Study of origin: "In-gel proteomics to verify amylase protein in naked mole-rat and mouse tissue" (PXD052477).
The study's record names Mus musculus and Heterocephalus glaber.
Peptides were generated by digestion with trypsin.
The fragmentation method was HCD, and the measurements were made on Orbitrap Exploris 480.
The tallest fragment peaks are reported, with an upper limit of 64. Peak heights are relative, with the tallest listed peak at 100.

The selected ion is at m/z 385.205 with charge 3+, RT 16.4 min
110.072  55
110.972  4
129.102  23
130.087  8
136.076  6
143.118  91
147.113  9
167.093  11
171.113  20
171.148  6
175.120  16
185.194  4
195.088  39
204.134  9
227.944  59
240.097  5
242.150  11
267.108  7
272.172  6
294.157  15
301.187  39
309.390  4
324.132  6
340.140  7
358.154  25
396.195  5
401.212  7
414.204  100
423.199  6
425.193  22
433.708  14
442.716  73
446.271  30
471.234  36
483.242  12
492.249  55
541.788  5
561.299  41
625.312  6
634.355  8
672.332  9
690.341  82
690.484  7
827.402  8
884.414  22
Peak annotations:
immonium H 110.072
a2 143.118
internal GH-CO 167.093
b2 171.113
y1 175.120
internal GH 195.088
internal HE 267.108
internal VGH 294.157
internal GHE 324.132
y7^2+ 414.204
internal VGHE 423.199
b9^2+ 433.708
y8^2+ 442.716
y4 446.271
y9-H2O^2+ 483.242
y9^2+ 492.249
y10^2+ 541.788
y5 561.299
y6-H2O 672.332
y6 690.341
y7 827.402
y8 884.414
Plausible peptides:
* AVVGHEDGTIR (99%)
PTMs: none
Chemical formula: C48H80N16O17
Matched intensity: 69%
Protein match: Angio-associated migratory cell protein (Aamp, G5AZJ3)
Precursor neutral mass: 1152.593 Da
Stretches of unproven order: G8-T9